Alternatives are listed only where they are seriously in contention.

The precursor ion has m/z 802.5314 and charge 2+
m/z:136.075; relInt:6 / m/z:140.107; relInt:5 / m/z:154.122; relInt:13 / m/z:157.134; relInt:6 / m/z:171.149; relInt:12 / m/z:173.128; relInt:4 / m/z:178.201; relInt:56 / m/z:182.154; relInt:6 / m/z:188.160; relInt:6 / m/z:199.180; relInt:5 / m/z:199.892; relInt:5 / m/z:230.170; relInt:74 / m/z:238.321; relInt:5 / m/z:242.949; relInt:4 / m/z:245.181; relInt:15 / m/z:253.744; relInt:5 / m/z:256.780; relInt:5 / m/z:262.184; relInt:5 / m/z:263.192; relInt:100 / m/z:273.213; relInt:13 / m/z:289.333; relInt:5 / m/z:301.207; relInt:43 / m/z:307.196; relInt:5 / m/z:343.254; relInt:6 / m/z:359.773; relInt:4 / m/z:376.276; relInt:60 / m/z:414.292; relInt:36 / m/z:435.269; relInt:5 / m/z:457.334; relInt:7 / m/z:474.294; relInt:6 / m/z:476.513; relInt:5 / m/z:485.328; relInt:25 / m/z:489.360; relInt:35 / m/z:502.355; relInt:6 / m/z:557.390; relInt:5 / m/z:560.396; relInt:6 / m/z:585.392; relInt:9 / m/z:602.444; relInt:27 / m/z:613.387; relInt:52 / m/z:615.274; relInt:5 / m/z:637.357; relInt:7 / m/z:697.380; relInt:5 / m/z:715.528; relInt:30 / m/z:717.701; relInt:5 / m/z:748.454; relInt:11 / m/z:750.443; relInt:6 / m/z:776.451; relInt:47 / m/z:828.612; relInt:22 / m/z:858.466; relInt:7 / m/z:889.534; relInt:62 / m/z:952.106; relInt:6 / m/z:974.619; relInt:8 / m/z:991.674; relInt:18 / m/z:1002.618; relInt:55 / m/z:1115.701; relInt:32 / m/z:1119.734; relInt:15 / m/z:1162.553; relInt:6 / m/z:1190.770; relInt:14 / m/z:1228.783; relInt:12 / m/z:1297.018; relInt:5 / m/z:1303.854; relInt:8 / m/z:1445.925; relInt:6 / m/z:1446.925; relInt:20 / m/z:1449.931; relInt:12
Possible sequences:
1. (tmt)-ALAQYLLLLK(tmt) (confidence 99%)
Error: +0.3 ppm
Explained intensity: 64%
Species: Mus musculus
Precursor neutral mass: 1603.048 Da
Stretches of unproven order: none
Assignments:
136.075 Imm-Y
230.170 tag ion
273.213 a1
301.207 b1
376.276 y1
414.292 b2
457.334 a3
485.328 b3
489.360 y2
585.392 a4
602.444 y3
613.387 b4
715.528 y4
748.454 a5
776.451 b5
828.612 y5
889.534 b6
974.619 a7
991.674 y6
1002.618 b7
1115.701 b8
1119.734 y7
1190.770 y8
1228.783 b9
1303.854 y9

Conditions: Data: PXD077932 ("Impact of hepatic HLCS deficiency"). Material from Mus musculus was analysed. Enzyme used for proteolysis: trypsin. Instrument: Orbitrap Fusion Lumos; fragmentation: HCD.